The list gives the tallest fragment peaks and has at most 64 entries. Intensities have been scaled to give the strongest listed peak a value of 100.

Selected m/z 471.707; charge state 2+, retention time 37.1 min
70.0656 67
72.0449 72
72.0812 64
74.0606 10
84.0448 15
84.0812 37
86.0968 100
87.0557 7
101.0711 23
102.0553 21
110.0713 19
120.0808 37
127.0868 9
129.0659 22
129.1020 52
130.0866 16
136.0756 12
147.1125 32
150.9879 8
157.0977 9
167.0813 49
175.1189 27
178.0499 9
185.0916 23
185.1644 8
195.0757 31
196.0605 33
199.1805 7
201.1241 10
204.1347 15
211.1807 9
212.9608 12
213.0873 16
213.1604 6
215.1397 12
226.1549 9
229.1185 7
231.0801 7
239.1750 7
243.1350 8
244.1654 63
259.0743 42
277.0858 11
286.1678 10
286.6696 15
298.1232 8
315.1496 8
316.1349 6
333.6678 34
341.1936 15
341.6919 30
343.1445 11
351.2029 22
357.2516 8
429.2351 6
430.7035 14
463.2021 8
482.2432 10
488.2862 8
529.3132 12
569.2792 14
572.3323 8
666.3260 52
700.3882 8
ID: EM[+15.9949]PSMFGK (0.99)
Modified residues: oxidation on M2; Calculated monoisotopic mass: 941.3987 Da; Explained intensity: 38%; Bonds covered: 6 of 7; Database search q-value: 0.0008; Observed mass: 941.399 Da; Stretches of unproven order: E1-M2
Assigned peaks:
70.0656 67 imm(P)
72.0449 72 n/a
72.0812 64 n/a
74.0606 10 n/a
84.0448 15 imm(E-18)
84.0812 37 imm(K-17)
86.0968 100 n/a
87.0557 7 n/a
101.0711 23 n/a
102.0553 21 a1
110.0713 19 n/a
120.0808 37 imm(F)
127.0868 9 n/a
129.0659 22 n/a
129.1020 52 y1-18
130.0866 16 y1-17
136.0756 12 n/a
147.1125 32 y1
150.9879 8 n/a
157.0977 9 n/a
167.0813 49 n/a
175.1189 27 n/a
178.0499 9 n/a
185.0916 23 n/a
185.1644 8 n/a
195.0757 31 n/a
196.0605 33 n/a
199.1805 7 n/a
201.1241 10 n/a
204.1347 15 y2
211.1807 9 n/a
212.9608 12 n/a
213.0873 16 b2-64
213.1604 6 n/a
215.1397 12 n/a
226.1549 9 n/a
229.1185 7 n/a
231.0801 7 n/a
239.1750 7 n/a
243.1350 8 n/a
244.1654 63 n/a
259.0743 42 b2-18
277.0858 11 b2
286.1678 10 n/a
286.6696 15 n/a
298.1232 8 internal-PSM-18
315.1496 8 n/a
316.1349 6 internal-PSM
333.6678 34 y6^2+
341.1936 15 n/a
341.6919 30 n/a
343.1445 11 n/a
351.2029 22 y3
357.2516 8 n/a
429.2351 6 n/a
430.7035 14 n/a
463.2021 8 internal-PSMF
482.2432 10 y4
488.2862 8 n/a
529.3132 12 n/a
569.2792 14 y5
572.3323 8 n/a
666.3260 52 y6
700.3882 8 n/a

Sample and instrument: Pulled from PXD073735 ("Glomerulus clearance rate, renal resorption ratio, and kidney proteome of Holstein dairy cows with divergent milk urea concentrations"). The sample is from Bos taurus. The sample: strain: German Holstein; material: kidney cortex and medulla; medium: total mixed ration, 15% crude protein. The proteins underwent trypsin digestion. These spectra were measured on Q Exactive HF.